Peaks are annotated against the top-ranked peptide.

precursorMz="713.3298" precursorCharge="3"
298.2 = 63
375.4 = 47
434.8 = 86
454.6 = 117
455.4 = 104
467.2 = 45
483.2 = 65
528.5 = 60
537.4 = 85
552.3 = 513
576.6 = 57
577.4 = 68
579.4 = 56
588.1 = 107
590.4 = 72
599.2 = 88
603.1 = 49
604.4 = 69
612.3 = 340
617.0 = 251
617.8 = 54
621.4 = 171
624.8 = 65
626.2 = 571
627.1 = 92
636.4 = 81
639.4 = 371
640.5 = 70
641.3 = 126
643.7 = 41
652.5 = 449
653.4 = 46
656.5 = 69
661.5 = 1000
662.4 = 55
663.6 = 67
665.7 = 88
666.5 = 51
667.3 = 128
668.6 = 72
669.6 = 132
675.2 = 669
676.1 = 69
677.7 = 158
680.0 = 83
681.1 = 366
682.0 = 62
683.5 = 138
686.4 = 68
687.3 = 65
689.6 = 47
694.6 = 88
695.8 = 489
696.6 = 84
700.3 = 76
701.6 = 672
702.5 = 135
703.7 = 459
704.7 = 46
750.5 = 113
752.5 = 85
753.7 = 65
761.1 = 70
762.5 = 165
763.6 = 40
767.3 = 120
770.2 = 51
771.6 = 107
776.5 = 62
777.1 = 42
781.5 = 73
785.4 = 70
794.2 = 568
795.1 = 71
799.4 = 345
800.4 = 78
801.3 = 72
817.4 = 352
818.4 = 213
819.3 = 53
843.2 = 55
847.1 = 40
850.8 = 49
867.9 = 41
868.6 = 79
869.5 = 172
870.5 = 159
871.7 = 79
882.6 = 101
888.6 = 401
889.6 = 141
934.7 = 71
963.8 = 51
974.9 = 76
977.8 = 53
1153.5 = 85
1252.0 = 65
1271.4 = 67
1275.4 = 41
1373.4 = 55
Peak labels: 552.3 -> y(4)+, 639.4 -> y(5)+ +S, 767.3 -> y(6)+ +Q, 434.8 -> y(7)++ +T, 1153.5 -> y(10)+ +DGL, 626.2 -> y(11)++ +P, 661.5 -> y(12)++ +A, 817.4 -> b(8)+, 888.6 -> b(9)+ +A, 579.4 -> b(12)++ +PDG, 686.4 -> b(14)++ +LT, 750.5 -> b(15)++ +Q, 794.2 -> b(16)++ +S, 621.4 -> y(5)-H2O+, 669.6 -> y(6)-H3PO4+, 528.5 -> y(10)-H3PO4++, 612.3 -> y(12)-H3PO4++, 752.5 -> y(14)-H2O++, 934.7 -> y(18)-H3PO4++, 599.2 -> b(6)-H2O+, 700.3 -> b(7)-H2O+, 799.4 -> b(8)-H2O+, 617.0 -> y(11)-H2O++ or b(6)+, 681.1 -> p-H3PO4+++, 640.5 -> y(5)+ iso1, 818.4 -> b(8)+ iso1, 889.6 -> b(9)+ iso1
Peptide call: N[Deamidated]GTQNTTVAPDGLTQSPS[Phospho]LR
How sure: low, 55%
Alternative assignments: NGTQN[Deamidated]TTVAPDGLTQSPS[Phospho]LR, very low, 35%
The doubt is over which residue is modified.
From protein: ABC transporter G family member 11 (ABCG11, Q8RXN0) | Organism: Arabidopsis thaliana | Neutral mass: 2136.968 Da

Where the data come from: The sample was prepared from Arabidopsis thaliana. Acquisition instrument: LTQ Orbitrap. Fragments were measured at unit resolution, so match them within 0.5 m/z.